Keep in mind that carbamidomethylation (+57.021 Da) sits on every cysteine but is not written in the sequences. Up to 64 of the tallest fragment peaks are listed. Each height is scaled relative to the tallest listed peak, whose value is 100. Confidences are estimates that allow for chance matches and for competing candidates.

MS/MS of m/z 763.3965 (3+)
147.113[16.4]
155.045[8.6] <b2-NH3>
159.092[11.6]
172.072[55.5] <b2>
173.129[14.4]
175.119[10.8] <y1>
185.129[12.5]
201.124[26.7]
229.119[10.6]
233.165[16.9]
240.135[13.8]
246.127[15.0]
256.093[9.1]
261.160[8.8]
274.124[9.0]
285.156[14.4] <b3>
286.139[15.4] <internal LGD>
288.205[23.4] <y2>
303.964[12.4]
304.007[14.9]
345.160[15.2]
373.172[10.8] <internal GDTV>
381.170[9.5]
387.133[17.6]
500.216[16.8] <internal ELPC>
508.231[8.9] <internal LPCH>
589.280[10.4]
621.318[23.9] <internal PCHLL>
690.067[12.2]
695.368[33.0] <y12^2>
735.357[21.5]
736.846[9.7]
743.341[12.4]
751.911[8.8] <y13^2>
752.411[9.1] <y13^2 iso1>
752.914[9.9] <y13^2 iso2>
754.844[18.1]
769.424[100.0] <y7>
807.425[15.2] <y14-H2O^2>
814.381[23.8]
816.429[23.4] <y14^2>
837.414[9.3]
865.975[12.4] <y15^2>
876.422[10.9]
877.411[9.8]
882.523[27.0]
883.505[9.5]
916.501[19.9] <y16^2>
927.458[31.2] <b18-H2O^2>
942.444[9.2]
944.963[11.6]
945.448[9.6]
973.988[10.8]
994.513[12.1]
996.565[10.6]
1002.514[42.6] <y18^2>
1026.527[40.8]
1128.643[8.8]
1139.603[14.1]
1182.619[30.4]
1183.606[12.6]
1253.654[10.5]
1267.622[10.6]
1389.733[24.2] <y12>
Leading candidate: GNLGDTVELPCHLLPSAPEIR
Probability correct: 99%
Not ruled out: none close
Modified residues: only the fixed ones | Formula: C99H162N28O32S | Calculated monoisotopic mass: 2287.1631 Da | Precursor error: +2.0 ppm | Intensity explained: 46% | Bonds covered: 10 of 20 | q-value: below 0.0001 | Residues the ladder does not order: G1-N2, G4-D5, P10-L14, P15-E19

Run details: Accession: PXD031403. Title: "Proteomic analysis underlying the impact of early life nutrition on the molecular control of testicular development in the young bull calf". The sample analysed here came from Bos taurus. Conditions of this sample: material: testes parenchyma. The protease used was trypsin. Precursors were fragmented using HCD; instrument: Q Exactive.